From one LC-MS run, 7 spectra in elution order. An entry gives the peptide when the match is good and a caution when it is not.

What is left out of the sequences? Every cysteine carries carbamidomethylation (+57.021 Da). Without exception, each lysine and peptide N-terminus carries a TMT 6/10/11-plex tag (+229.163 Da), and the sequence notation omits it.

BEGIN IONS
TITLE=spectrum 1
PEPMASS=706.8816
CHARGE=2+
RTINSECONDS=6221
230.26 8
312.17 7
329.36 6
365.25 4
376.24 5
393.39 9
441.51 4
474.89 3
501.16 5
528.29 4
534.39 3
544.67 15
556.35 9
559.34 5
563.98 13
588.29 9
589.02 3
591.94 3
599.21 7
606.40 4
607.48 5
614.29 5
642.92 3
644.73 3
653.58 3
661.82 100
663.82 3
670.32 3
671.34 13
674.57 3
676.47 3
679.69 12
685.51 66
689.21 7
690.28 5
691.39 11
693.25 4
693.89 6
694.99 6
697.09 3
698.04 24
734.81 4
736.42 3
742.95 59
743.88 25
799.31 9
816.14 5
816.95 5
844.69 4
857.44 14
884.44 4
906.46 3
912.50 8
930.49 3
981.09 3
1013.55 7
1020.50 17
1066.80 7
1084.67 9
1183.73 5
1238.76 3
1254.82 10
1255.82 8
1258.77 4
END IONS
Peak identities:
y6 614.29
y7 +G 671.34
y8 +W 857.44
y9 +Y 1020.50
b1 +Y 393.39
b2 +Y 556.35
b4 +WG 799.31
b5 +I 912.50
b6 +T 1013.55
b7 +A 1084.67
b9 +PG 1238.76
y3-NH3 312.17
a1 365.25
a2 528.29
precursor-H2O^2 698.04
Rank 1: YYWGITAPGR, very strong
Intensity explained: 22%

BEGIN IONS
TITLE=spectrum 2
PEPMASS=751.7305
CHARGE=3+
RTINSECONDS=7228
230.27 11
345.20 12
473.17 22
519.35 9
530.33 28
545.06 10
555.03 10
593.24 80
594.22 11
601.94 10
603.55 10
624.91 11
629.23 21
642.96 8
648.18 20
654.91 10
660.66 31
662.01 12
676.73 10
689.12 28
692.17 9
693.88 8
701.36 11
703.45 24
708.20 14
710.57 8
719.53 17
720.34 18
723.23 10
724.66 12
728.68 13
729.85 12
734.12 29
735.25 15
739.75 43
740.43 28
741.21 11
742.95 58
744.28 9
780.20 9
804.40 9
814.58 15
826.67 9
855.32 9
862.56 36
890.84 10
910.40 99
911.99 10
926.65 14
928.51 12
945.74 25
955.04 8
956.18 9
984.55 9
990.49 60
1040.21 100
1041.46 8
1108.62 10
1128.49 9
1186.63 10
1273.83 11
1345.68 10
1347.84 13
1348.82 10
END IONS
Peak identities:
y3 +AVR 345.20
y4 +Q 473.17
y5 +G 530.33
y6 +V 629.23
y10^2 545.06
y12^2 +YG 654.91
y13^2 +M 720.34
y18^2 956.18
b6 814.58
b8 +MY 1108.62
b14^2 862.56
b16^2 +GQ 955.04
b17^2 +A 990.49
b18^2 +V 1040.21
b10-H2O^2 624.91
b12-H2O^2 739.75
Rank 1: LLDTAAMYGTETQVGQAVR, strong
Intensity explained: 33%

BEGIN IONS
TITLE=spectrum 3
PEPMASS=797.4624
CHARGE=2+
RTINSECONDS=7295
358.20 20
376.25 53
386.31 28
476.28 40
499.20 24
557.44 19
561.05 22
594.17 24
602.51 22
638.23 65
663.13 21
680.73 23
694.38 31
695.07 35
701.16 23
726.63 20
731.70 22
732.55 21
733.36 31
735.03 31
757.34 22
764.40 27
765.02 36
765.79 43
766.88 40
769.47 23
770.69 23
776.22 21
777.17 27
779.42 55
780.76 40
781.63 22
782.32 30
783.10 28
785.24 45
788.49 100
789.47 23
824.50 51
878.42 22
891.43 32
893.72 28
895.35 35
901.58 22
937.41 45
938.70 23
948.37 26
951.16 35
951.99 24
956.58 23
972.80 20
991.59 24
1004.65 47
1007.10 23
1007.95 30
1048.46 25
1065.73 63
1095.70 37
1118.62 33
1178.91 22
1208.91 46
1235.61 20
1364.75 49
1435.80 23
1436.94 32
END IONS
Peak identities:
y9 948.37
y10 +F 1095.70
y11 +L 1208.91
b2 +GV 386.31
b3 +L 499.20
b5 +FS 733.36
b7 +SA 891.43
b8 +L 1004.65
a2 358.20
precursor-H2O^2 788.49
Rank 1: GVLFSSALQLSSR, moderate

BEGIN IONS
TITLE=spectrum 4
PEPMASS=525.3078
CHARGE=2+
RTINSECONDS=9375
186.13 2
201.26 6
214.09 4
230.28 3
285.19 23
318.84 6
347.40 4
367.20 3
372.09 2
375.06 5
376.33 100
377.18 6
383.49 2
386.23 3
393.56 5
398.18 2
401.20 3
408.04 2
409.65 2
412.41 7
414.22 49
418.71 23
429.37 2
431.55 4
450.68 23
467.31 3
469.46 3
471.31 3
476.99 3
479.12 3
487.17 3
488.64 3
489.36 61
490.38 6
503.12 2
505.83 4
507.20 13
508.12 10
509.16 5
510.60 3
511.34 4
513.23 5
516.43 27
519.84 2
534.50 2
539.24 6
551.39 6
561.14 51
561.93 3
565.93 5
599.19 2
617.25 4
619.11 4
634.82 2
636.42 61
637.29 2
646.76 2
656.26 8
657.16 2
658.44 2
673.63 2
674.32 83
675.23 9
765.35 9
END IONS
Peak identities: no assignments
Rank 1: unidentified

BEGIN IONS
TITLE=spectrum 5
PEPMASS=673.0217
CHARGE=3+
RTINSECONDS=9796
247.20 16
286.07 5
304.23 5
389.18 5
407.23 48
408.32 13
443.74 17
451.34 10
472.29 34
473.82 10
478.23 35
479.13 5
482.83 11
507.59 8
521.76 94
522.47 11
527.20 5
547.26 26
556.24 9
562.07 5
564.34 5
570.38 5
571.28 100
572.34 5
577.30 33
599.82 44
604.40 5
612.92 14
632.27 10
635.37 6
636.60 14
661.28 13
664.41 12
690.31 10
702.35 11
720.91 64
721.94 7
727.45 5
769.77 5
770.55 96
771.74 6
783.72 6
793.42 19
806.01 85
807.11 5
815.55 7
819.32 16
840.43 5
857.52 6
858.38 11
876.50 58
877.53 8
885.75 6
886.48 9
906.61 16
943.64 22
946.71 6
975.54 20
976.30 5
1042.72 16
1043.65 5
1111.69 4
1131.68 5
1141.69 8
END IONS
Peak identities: no assignments
Rank 1: no peptide assigned

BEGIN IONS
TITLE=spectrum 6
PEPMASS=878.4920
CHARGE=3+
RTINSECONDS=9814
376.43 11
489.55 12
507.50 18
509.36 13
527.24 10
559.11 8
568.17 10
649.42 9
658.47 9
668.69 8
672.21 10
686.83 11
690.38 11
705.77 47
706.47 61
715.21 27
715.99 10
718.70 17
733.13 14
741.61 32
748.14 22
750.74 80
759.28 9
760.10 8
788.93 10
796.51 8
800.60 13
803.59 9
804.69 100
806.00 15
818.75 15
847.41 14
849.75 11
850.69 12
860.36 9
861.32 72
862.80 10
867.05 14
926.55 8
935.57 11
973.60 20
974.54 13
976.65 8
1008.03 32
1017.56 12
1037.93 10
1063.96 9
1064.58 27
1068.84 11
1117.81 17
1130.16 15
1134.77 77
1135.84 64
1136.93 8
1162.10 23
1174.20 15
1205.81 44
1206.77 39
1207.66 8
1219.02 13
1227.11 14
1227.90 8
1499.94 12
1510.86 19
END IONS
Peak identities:
y10 1134.77
y10^2 568.17
y11 +A 1205.81
y14^2 +PTL 759.28
b7 973.60
b12^2 715.21
b13 +A 1499.94
b13^2 750.74
y6 or b11^2 658.47
b13-H2O^2 or b5-H2O 741.61
y9 or y20^2 1037.93
b7 iso1 974.54
y10 iso1 1135.84
y11 iso1 1206.77
Rank 1: ELSLSTLSGPTLAPYTDSLGLLR, strong
Intensity explained: 34%

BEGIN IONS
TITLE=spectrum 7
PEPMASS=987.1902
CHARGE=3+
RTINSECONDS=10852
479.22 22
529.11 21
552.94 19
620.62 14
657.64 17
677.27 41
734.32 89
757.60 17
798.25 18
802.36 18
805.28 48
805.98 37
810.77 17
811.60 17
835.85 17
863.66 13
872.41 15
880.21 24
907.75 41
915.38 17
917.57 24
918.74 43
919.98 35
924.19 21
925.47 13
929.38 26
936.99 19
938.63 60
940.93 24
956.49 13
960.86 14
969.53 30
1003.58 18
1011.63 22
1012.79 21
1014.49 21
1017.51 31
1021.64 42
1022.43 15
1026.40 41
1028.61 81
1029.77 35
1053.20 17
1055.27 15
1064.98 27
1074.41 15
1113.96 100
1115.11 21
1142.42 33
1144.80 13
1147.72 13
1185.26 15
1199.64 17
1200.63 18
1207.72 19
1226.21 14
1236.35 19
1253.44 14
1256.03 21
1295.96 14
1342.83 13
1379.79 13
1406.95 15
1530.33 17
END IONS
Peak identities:
y6 677.27
y7 +G 734.32
y8 +A 805.28
b7 915.38
b8 +L 1028.61
b18^2 1021.64
b20^2 +LA 1113.96
b21^2 +G 1142.42
b8 iso1 1029.77
Rank 1: FPAAALDLPENPFSLSAALAGPSFGNR, strong
Intensity explained: 30%

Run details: The sample is from Paratrimastix pyriformis. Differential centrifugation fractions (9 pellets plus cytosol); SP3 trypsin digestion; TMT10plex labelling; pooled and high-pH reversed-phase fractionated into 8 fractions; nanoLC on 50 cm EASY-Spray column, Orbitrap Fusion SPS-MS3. Digestion of the proteins employed trypsin. Measured on Orbitrap Fusion (CID). Fragment m/z values are accurate only to about 0.5.